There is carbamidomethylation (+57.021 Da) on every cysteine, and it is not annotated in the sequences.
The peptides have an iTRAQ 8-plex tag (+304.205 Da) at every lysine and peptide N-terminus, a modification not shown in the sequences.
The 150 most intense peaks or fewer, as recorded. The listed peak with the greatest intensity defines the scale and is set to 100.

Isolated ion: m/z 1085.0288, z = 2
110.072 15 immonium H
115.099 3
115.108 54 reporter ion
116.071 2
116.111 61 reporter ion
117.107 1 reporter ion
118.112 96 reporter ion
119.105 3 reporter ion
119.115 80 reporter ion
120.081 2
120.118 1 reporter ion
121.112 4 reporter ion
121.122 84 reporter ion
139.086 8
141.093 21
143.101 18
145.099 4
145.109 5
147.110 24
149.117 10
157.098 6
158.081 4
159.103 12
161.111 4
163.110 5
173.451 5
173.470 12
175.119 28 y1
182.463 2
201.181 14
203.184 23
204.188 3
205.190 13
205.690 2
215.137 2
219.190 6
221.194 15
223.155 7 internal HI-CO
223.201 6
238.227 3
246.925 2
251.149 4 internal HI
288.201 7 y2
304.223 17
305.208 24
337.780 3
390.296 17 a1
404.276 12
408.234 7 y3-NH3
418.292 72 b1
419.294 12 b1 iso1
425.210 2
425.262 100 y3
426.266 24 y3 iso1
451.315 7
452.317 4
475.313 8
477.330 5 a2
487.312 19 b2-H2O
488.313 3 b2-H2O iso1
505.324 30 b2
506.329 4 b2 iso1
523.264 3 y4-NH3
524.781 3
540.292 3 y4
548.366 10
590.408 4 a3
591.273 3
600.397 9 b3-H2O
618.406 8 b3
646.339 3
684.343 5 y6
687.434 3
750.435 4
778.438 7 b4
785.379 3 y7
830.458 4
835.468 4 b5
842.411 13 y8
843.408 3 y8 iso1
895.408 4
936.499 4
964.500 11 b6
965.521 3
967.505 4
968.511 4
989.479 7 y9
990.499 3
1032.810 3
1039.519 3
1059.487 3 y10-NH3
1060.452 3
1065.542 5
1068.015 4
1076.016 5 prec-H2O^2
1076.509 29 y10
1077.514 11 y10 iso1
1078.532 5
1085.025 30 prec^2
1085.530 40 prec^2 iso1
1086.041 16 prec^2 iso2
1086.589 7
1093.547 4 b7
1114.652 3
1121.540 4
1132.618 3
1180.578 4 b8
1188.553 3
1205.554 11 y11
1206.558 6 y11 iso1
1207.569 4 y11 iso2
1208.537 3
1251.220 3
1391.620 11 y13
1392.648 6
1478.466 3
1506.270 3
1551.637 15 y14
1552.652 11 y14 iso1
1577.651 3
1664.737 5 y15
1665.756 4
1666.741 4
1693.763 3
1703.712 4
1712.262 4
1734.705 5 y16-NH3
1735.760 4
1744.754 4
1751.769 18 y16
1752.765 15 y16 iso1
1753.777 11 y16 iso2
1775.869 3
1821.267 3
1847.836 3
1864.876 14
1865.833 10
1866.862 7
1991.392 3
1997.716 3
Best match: LSLCGEESFGTGSDHIR (high, 99%)
PTMs: only the fixed ones
Monoisotopic mass: 2168.0475 Da
Error: -2.0 ppm
Share of listed intensity explained: 68%
Cleavages seen: 15 of 16
Measured neutral mass: 2168.043 Da

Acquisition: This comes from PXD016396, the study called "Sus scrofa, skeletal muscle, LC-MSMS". The sample was taken from Sus scrofa domesticus. The sample: run type: fraction series; strain: Duroc x Landrace x Large White crossbred; material: longissimus dorsi skeletal muscle; multiplexed diets: control (1.31% lysine), lysine deficiency (0.83% lysine), lysine rescue, pooled reference; fraction: 12. Cleavage enzyme: trypsin. Instrument: Orbitrap Fusion (fragmentation by HCD).